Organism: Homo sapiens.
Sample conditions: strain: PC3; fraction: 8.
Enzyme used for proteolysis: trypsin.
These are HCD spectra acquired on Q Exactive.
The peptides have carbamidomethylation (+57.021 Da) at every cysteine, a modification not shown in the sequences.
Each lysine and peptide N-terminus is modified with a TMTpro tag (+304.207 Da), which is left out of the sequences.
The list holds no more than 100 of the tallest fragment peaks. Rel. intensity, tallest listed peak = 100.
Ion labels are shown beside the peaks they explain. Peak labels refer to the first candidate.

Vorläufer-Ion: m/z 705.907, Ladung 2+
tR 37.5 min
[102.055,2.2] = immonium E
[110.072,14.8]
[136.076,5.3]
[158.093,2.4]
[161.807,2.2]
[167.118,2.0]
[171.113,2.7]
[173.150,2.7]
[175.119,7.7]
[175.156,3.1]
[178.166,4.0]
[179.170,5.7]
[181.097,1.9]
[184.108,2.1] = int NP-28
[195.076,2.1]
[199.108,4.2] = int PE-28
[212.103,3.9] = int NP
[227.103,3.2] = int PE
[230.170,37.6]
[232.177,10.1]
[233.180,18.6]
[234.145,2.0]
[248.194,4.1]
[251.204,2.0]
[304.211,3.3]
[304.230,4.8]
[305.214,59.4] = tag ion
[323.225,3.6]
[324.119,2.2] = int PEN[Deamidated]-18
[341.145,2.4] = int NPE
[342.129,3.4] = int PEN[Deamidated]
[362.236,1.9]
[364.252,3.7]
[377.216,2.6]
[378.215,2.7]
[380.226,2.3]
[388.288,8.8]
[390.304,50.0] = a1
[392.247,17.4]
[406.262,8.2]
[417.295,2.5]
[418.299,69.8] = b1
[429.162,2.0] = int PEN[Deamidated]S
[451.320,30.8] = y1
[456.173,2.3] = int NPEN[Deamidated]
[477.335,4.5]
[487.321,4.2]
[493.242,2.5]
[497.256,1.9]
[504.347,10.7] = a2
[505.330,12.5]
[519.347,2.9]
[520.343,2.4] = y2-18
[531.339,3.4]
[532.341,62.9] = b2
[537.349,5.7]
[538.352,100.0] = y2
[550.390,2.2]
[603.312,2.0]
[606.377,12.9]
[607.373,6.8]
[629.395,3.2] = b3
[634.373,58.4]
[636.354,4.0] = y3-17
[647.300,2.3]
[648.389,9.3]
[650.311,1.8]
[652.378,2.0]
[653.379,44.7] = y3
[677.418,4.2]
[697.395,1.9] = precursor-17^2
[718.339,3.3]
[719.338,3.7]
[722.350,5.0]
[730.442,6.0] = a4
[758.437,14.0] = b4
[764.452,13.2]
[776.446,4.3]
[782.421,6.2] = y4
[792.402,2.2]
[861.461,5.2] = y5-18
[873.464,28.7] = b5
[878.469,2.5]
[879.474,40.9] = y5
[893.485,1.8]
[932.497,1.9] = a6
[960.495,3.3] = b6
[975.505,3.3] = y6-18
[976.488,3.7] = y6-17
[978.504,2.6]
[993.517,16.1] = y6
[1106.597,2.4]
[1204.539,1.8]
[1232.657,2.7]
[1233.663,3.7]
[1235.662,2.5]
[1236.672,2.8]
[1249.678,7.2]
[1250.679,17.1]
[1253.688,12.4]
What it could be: {"INPEN[Deamidated]SK": "very strong"}
Modifications: deamidation on N5; Bonds covered: 6 of 6; Protein match: Nuclear migration protein nudC (NUDC, Q9Y266); Protein positions: 269-275; Species: Homo sapiens; Stretches of unproven order: none